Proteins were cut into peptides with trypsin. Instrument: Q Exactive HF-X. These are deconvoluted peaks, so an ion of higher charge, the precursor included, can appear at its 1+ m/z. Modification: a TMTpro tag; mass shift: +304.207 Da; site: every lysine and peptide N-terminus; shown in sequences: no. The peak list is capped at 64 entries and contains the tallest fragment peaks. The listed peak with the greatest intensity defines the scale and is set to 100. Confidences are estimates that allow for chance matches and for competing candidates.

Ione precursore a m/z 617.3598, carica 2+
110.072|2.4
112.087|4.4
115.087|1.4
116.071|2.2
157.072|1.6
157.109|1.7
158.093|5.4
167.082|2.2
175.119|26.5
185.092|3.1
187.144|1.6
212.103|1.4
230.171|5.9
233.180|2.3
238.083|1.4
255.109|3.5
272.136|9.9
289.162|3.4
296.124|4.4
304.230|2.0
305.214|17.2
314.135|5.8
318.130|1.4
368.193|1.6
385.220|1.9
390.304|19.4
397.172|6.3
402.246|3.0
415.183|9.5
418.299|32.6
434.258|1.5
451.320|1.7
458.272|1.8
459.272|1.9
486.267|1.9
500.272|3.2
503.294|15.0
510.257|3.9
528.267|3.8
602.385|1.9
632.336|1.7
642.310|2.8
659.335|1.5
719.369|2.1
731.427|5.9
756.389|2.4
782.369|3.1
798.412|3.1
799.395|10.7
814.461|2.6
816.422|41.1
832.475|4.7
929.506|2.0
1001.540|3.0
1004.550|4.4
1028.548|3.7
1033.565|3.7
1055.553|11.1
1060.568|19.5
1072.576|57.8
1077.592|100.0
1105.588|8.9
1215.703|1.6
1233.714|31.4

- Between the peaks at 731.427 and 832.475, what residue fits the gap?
  It works out to 101.048, which fits threonine (T) (residue mass 101.048).

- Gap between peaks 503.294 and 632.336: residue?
  The step is 129.042; glutamate (E) has residue mass 129.043 and matches it.

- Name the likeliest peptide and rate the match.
  #1 IPSETLNR | very high, 99%

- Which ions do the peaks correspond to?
  112.087 is R-NH3 immonium, 157.109 is y1-H2O, 158.093 is y1-NH3, 175.119 is y1, 272.136 is y2-NH3, 289.162 is y2, 296.124 is int PSE-H2O, 305.214 is tag ion, 314.135 is int PSE, 318.130 is int SET, 385.220 is y3-NH3, 390.304 is a1, 402.246 is y3, 415.183 is int PSET, 418.299 is b1, 486.267 is y4-NH3, 503.294 is y4, 528.267 is int PSETL, 602.385 is b3, 632.336 is y5, 642.310 is int PSETLN, 719.369 is y6, 731.427 is b4, 798.412 is y7-H2O, 799.395 is y7-NH3, 814.461 is b5-H2O, 816.422 is y7, 832.475 is b5, 1233.714 is p

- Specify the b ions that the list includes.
  b1, b3, b4 and b5.

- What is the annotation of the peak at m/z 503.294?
  At m/z 503.294: y4, corresponding to the last 4 residues (TLNR), charge 1+.

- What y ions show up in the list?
  y1, y2, y3, y4, y5, y6 and y7.